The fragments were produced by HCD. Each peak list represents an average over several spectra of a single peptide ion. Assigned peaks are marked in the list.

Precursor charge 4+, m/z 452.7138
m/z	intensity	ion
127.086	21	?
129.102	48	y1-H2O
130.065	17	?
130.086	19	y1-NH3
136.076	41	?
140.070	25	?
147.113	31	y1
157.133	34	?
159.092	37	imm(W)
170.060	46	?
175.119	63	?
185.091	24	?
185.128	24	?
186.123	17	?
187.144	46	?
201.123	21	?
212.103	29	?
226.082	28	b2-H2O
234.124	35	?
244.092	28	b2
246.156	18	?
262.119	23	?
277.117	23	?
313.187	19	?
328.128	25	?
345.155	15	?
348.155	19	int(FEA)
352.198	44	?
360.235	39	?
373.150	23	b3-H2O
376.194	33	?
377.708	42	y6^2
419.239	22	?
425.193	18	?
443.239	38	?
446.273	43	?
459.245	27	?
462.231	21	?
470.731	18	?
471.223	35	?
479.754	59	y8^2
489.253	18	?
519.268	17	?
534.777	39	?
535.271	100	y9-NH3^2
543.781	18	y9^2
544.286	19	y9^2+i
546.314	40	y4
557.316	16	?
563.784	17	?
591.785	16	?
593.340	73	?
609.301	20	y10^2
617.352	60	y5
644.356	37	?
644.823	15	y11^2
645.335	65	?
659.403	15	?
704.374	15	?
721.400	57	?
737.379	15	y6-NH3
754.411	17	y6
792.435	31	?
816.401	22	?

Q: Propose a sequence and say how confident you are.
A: ENFEAMQGFHAGWRK
Confidence in the match: 0.99

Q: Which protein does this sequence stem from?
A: Lactaldehyde dehydrogenase (aldA, P25553), residues 440 to 454.

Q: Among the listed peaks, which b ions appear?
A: b2.